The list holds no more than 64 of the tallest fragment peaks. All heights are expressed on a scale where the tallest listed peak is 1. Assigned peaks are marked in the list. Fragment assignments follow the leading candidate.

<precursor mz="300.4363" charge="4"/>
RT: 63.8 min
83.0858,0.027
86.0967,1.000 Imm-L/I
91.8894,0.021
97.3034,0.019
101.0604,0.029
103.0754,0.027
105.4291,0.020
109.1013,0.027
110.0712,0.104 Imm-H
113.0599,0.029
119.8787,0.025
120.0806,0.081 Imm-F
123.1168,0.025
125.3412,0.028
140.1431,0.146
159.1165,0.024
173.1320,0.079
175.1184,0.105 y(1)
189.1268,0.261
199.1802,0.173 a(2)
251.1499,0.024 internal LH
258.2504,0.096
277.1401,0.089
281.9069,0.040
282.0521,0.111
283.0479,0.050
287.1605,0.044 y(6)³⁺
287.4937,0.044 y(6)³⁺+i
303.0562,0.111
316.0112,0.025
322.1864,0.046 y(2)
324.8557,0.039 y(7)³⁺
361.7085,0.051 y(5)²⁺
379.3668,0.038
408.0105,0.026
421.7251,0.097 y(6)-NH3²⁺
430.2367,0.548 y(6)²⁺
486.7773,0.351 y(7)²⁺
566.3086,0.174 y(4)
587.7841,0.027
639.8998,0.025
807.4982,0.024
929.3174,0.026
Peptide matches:
1) LLLHRPFFR	0.99
Formula: C59H91N17O10 | Calculated monoisotopic mass: 1197.7135 Da | Precursor error: +2.2 ppm | Cleavages seen: 6 of 8 | From protein: Dimethyladenosine transferase (DIMT1, Q9UNQ2) | Protein positions: 141-149 | Species: Homo sapiens | Observed mass: 1197.716 Da | Order not shown by the fragments: P6-F7

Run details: The sample was prepared from Homo sapiens. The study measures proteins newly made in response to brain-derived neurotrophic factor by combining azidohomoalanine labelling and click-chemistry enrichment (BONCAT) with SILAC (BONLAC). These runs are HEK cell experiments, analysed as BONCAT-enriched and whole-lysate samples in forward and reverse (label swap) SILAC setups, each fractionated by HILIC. Digestion enzyme: trypsin. Fragmentation mode: HCD.